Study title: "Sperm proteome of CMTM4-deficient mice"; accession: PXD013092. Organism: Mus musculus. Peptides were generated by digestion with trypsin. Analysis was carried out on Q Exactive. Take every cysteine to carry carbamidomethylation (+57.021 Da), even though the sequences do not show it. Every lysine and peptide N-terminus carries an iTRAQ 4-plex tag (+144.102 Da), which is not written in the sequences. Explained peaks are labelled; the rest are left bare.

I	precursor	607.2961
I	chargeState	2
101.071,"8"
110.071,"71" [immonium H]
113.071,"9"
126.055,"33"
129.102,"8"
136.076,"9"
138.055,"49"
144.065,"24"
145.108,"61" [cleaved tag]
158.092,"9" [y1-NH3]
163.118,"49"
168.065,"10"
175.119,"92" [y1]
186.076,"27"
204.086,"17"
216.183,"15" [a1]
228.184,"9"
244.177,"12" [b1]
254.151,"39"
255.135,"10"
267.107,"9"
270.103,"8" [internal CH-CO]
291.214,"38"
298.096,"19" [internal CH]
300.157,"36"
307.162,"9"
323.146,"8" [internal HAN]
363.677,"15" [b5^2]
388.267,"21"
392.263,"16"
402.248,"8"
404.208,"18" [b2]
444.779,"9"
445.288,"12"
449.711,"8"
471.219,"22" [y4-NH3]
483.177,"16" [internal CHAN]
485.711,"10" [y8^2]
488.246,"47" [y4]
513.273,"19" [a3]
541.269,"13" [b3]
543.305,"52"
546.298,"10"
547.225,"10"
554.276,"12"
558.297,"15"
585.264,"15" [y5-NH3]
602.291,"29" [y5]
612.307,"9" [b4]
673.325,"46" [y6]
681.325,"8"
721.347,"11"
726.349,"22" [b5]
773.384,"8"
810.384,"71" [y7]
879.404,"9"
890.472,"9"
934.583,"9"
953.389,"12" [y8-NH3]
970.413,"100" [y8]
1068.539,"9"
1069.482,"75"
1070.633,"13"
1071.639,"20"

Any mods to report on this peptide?
No.

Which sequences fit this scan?
* VCHANPSER	firm, 99%

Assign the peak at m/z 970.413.
The signal at m/z 970.413 is annotated y8: the last 8 residues (CHANPSER), charge 1+.

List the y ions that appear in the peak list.
y1, y4, y5, y6, y7 and y8.

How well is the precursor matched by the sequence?
The theoretical value, m/z 607.2968, yields a relative error of -1.2 ppm.